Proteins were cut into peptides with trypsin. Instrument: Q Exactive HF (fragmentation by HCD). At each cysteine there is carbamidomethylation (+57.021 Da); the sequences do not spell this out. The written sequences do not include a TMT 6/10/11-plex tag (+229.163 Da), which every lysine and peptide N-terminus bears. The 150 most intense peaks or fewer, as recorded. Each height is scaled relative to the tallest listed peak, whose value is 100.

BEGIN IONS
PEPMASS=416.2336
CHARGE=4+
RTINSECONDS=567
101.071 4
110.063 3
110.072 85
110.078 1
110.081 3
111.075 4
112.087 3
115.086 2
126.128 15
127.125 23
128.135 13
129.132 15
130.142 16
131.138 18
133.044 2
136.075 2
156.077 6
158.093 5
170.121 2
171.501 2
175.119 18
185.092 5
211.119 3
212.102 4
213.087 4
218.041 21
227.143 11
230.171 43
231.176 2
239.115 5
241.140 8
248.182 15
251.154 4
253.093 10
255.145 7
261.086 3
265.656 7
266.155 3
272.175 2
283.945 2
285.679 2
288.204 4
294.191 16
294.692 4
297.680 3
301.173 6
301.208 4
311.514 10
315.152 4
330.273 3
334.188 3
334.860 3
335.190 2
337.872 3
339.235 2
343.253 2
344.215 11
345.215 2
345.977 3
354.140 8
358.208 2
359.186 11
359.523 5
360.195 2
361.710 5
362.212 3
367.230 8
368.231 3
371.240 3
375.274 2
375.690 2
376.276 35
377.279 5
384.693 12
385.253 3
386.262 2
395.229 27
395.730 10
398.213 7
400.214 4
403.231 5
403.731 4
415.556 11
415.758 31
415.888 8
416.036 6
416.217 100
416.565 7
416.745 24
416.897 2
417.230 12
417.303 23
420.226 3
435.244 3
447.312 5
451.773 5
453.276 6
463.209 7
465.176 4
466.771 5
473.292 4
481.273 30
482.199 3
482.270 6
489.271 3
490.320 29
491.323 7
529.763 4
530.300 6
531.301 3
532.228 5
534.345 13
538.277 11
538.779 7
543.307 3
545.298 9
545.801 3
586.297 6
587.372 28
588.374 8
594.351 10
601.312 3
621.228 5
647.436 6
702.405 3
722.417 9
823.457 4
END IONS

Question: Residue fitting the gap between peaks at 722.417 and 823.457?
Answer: Observed difference: 101.040. Matching residue: threonine (T). Residue mass: 101.048.

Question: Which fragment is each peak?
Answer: 101.071 Q immonium, 110.072 H immonium, 111.075 H immonium M+1, 126.128 reporter, 127.125 reporter, 128.135 reporter, 129.132 reporter, 130.142 reporter, 131.138 reporter, 185.092 internal-DP-28, 211.119 internal-TH-28, 212.102 internal-PN, 213.087 internal-DP, 230.171 whole tag, 231.176 whole tag M+1, 239.115 internal-TH, 241.140 b2^2+, 253.093 internal-HD, 285.679 y3-17^2+, 294.191 y3^2+, 294.692 y3^2+ M+1, 297.680 b3^2+, 344.215 b1, 345.215 b1 M+1, 354.140 internal-THD, 359.186 b7^3+, 359.523 b7^3+ M+1, 361.710 b4^2+, 362.212 b4^2+ M+1, 376.276 y1, 377.279 y1 M+1, 403.231 b5-18^2+, 403.731 b5-18^2+ M+1, 420.226 y5^2+, 453.276 a2, 473.292 y2-17, 481.273 b2, 482.199 internal-QTHD, 490.320 y2, 491.323 y2 M+1, 529.763 b7-17^2+, 538.277 b7^2+, 538.779 b7^2+ M+1, 587.372 y3, 588.374 y3 M+1, 594.351 b3, 702.405 y4, 722.417 b4, 823.457 b5

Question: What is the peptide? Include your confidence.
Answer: NHLQTHDPNK 99%

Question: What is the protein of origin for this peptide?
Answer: Lost on transformation (Plagl1, P70616), residues 79 to 88; number of other genes with the same peptide: 2.

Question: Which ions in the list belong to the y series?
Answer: y1, y2, y3, y4 and y5.